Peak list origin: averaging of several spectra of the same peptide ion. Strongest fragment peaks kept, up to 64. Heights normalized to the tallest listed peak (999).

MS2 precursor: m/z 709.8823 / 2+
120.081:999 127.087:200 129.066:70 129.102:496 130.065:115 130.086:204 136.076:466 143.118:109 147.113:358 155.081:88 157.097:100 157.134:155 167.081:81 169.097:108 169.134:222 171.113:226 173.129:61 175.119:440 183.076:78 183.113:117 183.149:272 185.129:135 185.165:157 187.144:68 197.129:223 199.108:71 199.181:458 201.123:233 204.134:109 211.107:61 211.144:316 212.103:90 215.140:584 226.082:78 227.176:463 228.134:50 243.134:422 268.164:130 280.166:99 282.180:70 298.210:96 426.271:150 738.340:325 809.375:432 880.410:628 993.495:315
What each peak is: 120.081 [imm. F] | 129.066 [int(AG)] | 157.134 [int(LA-CO)] | 175.119 [y1] | 185.129 [int(LA)] | 199.181 [a2] | 227.176 [b2] | 298.210 [b3] | 426.271 [b4] | 738.340 [y7] | 809.375 [y8] | 880.410 [y9] | 993.495 [y10]
Putative IDs:
#1 ILAQLAAGFMGGNR (0.99)
PTMs: none; Chemical formula: C62H103N19O17S; Calculated mass: 1417.7500 Da; Bonds covered: 7 of 13; Source protein: Protease HtpX (htpX, P23894); Organism: Escherichia coli; Stretches of unproven order: G8-N13

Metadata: Species: Escherichia coli. Fragmentation = HCD.